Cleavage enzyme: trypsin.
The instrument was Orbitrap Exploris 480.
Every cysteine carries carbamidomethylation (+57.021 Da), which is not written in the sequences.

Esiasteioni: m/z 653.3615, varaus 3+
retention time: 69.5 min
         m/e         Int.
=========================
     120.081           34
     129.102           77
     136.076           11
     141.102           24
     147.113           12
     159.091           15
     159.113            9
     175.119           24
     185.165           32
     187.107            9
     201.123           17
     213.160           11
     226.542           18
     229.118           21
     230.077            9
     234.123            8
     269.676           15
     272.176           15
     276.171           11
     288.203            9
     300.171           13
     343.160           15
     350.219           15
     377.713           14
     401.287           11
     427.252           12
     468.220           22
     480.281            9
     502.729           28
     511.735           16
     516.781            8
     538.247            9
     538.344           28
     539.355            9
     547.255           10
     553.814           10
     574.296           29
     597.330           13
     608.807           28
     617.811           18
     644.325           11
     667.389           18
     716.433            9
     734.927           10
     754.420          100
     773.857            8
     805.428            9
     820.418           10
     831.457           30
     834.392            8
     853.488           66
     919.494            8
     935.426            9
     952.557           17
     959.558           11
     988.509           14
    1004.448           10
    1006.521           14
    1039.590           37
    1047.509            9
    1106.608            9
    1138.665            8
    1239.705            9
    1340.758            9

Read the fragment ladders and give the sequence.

Precursor record: m/z 653.3615 | charge 3+ | neutral mass 1957.063 Da.

Beginning at water plus a proton (19.018), read the y ions from the C-terminus:
y1 175.119: +156.101 = R
y2 288.203: +113.084 = L/I
y3 401.287: +113.084 = L/I
y4 538.344: +137.057 = H
y5 667.389: +129.045 = E
y6 754.420: +87.031 = S
y7 853.488: +99.068 = V
y8 952.557: +99.069 = V
y9 1039.590: +87.033 = S
y10 1138.665: +99.075 = V
y11 1239.705: +101.040 = T
y12 1340.758: +101.053 = T
Gap from the last y ion to MH+: 617.31 = a stretch that the mass alone does not identify

b ions: N-terminus first, starting mass one proton (1.007):
b2 229.118: +228.111 = possibly D + L/I, or E + V, or M + P
b3 343.160: +114.042 = N
b? 820.418: +477.258 = a stretch that the mass alone does not identify
b? 919.494: +99.076 = V
b? 1006.521: +87.027 = S

Joining the ladders at b 343.160 and y 1340.758: 275.16 = possibly F + K

From these steps alone: <228.111>N<275.16>TTVSVVSEHLLR. L is written for L/I.

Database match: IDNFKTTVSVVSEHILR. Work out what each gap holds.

The gap of 228.111 is ID, calculated 228.111.
The gap of 275.16 is FK, calculated 275.163.
Peptide mass: 1957.063 Da (calculated).

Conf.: 99%
Fragment assignments:
* 175.119 = y1
* 288.203 = y2
* 401.287 = y3
* 538.344 = y4
* 269.676 = y4++
* 667.389 = y5
* 754.420 = y6
* 377.713 = y6++
* 853.488 = y7
* 427.252 = y7++
* 952.557 = y8
* 1039.590 = y9
* 1138.665 = y10
* 1239.705 = y11
* 1340.758 = y12
* 734.927 = y13++
* 229.118 = b2
* 343.160 = b3
* 820.418 = b7
* 919.494 = b8
* 1006.521 = b9
* 988.509 = b9-H2O
* 201.123 = a2
* 159.113 = int. VS-CO
* 187.107 = int. VS
* 230.077 = int. DN
* 276.171 = int. FK
* 120.081 = immonium F